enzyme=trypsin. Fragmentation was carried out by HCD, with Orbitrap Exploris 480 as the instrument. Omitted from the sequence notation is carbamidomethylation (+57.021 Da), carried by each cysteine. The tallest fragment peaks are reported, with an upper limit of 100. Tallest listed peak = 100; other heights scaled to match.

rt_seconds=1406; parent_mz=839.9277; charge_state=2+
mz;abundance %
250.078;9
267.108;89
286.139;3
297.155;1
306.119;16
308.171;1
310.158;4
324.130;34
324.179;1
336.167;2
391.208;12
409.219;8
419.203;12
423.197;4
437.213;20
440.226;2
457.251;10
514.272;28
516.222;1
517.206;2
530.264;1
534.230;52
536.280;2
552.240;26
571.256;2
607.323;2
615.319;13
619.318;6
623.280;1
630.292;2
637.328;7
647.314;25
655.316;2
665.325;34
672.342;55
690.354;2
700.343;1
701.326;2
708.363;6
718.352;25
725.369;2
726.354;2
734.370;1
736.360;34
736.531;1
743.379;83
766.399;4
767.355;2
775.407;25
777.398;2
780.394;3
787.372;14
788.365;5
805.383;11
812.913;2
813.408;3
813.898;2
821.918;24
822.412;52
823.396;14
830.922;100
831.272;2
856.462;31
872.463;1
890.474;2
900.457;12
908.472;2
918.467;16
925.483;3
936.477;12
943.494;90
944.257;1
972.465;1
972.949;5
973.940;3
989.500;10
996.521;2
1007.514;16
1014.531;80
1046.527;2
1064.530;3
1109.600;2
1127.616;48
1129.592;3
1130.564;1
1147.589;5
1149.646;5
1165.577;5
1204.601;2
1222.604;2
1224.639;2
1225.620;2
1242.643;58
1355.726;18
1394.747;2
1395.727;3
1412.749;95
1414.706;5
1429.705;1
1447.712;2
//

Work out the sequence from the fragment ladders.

The neutral mass is 1677.841 Da for the 2+ precursor at m/z 839.9277.

The y ladder begins at 19.018 (water plus a proton) and is read from the C-terminus:
y ion 457.251: +438.233 = unidentified residues
y ion 514.272: +57.021 = G
y ion 615.319: +101.047 = T
y ion 672.342: +57.023 = G
y ion 743.379: +71.037 = A
y ion 856.462: +113.083 = L/I
y ion 943.494: +87.032 = S
y ion 1014.531: +71.037 = A
y ion 1127.616: +113.085 = L/I
y ion 1242.643: +115.027 = D
y ion 1355.726: +113.083 = L/I
y ion 1412.749: +57.023 = G
The whole peptide (MH+) lies 266.10 above the last y ion, matching possibly E + H

In the b series, reading runs from the N-terminus and begins at a proton (1.007):
b2 267.108: +266.101 = possibly E + H
b3 324.130: +57.022 = G
b4 437.213: +113.083 = L/I
b5 552.240: +115.027 = D
b6 665.325: +113.085 = L/I
b7 736.360: +71.035 = A
b8 823.396: +87.036 = S
b9 936.477: +113.081 = L/I
b10 1007.514: +71.037 = A
b11 1064.530: +57.016 = G
b12 1165.577: +101.047 = T
b13 1222.604: +57.027 = G
b15 1447.712: +225.108 = possibly P + Q
Between the last b ion and the whole peptide (MH+ - H2O): 213.13 = possibly G + R, or N + V

That gives [266.101]GLDLASLAGTG[225.108][213.13]; these steps do not settle the rest. L stands for leucine or isoleucine, which have the same mass.

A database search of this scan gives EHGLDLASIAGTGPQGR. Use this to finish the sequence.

- EH: calculated 266.102, observed 266.101
- PQ: calculated 225.111, observed 225.108
- GR: calculated 213.123, observed 213.13
Its calculated mass is 1677.843 Da, and the precursor gives 1677.841.

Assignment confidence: firm, 99%
What each peak is: 457.251 is y(4), 514.272 is y(5), 615.319 is y(6), 672.342 is y(7), 743.379 is y(8), 856.462 is y(9), 943.494 is y(10), 1014.531 is y(11), 1127.616 is y(12), 1242.643 is y(13), 1355.726 is y(14), 1412.749 is y(15), 775.407 is y(16)++, 267.108 is b(2), 324.130 is b(3), 437.213 is b(4), 552.240 is b(5), 665.325 is b(6), 736.360 is b(7), 823.396 is b(8), 936.477 is b(9), 1007.514 is b(10), 1064.530 is b(11), 1165.577 is b(12), 1222.604 is b(13), 1447.712 is b(15), 440.226 is y(4)-NH3, 655.316 is y(7)-NH3, 725.369 is y(8)-H2O, 726.354 is y(8)-NH3, 925.483 is y(10)-H2O, 996.521 is y(11)-H2O, 1109.600 is y(12)-H2O, 1224.639 is y(13)-H2O, 1225.620 is y(13)-NH3, 1394.747 is y(15)-H2O, 1395.727 is y(15)-NH3, 766.399 is y(16)-H2O++, 306.119 is b(3)-H2O, 419.203 is b(4)-H2O, 534.230 is b(5)-H2O, 647.314 is b(6)-H2O, 718.352 is b(7)-H2O, 805.383 is b(8)-H2O, 918.467 is b(9)-H2O, 989.500 is b(10)-H2O, 1046.527 is b(11)-H2O, 1204.601 is b(13)-H2O, 1429.705 is b(15)-H2O, 409.219 is a(4), 637.328 is a(6), 708.363 is a(7), 830.922 is prec-H2O++, 286.139 is GLD internal, 308.171 is HGL internal, 423.197 is HGLD internal